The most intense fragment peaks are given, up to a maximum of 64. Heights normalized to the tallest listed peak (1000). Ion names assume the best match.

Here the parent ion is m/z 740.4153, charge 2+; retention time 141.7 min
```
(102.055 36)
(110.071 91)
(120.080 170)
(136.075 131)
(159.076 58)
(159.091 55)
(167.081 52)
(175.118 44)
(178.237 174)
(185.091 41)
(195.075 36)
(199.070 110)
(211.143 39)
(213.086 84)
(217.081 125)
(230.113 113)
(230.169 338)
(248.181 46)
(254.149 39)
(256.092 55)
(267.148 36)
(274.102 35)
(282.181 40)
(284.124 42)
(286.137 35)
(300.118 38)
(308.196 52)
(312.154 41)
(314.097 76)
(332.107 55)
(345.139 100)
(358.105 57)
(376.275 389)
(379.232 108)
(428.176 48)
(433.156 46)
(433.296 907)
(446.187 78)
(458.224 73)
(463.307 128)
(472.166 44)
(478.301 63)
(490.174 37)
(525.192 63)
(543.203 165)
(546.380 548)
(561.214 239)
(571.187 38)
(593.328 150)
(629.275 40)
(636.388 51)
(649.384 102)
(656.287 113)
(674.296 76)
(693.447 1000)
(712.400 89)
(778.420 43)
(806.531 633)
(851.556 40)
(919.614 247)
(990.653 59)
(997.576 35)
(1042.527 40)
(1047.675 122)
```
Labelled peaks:
| m/z | ion |
|---|---|
| 376.275 | y1 |
| 433.296 | y2 |
| 546.380 | y3 |
| 693.447 | y4 |
| 806.531 | y5 |
| 919.614 | y6 |
| 990.653 | y7 |
| 1047.675 | y8 |
| 217.081 | b2 |
| 332.107 | b3 |
| 433.156 | b4 |
| 490.174 | b5 |
| 561.214 | b6 |
| 674.296 | b7 |
| 199.070 | b2-H2O |
| 314.097 | b3-H2O |
| 472.166 | b5-H2O |
| 543.203 | b6-H2O |
| 656.287 | b7-H2O |
| 159.076 | int. TG |
| 230.113 | int. TGA |
| 256.092 | int. DTG-H2O |
| 274.102 | int. DTG |
| 345.139 | int. DTGA |
| 120.080 | Imm-F |
| 230.169 | whole tag |
Possible identities: {"DTDTGALLFIGK(+229.16)": "firm, 99%"}
Modified residues: a TMT 6/10/11-plex tag on K12 | Monoisotopic mass: 1478.8183 Da | Matched intensity: 71% | Bond coverage: 10 of 11 | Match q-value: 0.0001 | Protein: Pigment epithelium-derived factor (SERPINF1, Q95121) | Location: 398-409 | Organism: Bos taurus | Measured neutral mass: 1478.816 Da

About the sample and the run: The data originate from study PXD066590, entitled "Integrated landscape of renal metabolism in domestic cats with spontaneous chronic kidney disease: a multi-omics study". Sample source (organism): Felis catus. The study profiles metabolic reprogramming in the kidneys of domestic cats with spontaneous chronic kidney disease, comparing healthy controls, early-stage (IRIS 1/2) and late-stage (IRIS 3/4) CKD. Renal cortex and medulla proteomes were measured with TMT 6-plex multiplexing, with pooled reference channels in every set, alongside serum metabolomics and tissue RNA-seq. Recorded for this sample: material: kidney cortex. The digesting enzyme was trypsin. Instrument | Orbitrap Fusion Lumos.